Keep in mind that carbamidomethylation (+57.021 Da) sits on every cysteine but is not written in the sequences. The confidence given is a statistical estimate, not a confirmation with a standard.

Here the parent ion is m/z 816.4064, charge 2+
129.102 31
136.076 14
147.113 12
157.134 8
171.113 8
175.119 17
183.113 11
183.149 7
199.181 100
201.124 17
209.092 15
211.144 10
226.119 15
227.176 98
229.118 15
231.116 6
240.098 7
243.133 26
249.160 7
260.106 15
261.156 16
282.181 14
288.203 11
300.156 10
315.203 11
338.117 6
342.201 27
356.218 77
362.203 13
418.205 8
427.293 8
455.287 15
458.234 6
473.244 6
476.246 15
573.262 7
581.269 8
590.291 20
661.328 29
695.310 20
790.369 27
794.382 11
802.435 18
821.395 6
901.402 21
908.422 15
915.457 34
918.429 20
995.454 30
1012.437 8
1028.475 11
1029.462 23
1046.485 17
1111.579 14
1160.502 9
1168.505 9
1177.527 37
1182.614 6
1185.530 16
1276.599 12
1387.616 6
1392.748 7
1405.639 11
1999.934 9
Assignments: y1 +K (147.113), y2 +N (261.156), y3 +T (362.203), y4 +N (476.246), y5 +N (590.291), y6 +A (661.328), y7 +E (790.369), y8 +Q (918.429), y9 +Q (1046.485), y10 +M (1177.527), y11 +V (1276.599), y12 +E (1405.639), b2 +IL (227.176), b3 +E (356.218), b4 +V (455.287), y1-H2O (129.102), y4-H2O (458.234), y5-NH3 (573.262), y8-NH3 (901.402), y9-H2O (1028.475), y9-NH3 (1029.462), y10-NH3 (1160.502), y12-H2O (1387.616), a2 (199.181), a4 (427.293), int. EV-CO (201.124), int. EV (229.118), int. VM (231.116), int. LE (243.133), int. MQ (260.106), int. LEV (342.201), int. LEVM (473.244)
Assignment: ILEVMQQEANNTNK
Reliability: 99%
Mass error: -0.1 ppm | Bond coverage: 12 of 13 | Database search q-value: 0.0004 | Measured neutral mass: 1630.798 Da

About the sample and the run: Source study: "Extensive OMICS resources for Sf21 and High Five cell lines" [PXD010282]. Species in the dataset: Spodoptera frugiperda and Trichoplusia ni. Conditions of this sample: strain: Sf21; material: cells; extract: tryptic peptides, high pH reversed-phase prefractionated; method: MaxQuant Andromeda peak list, HCD FTMS. The proteins underwent trypsin digestion. Note that fragments of known charge are reported as if singly charged.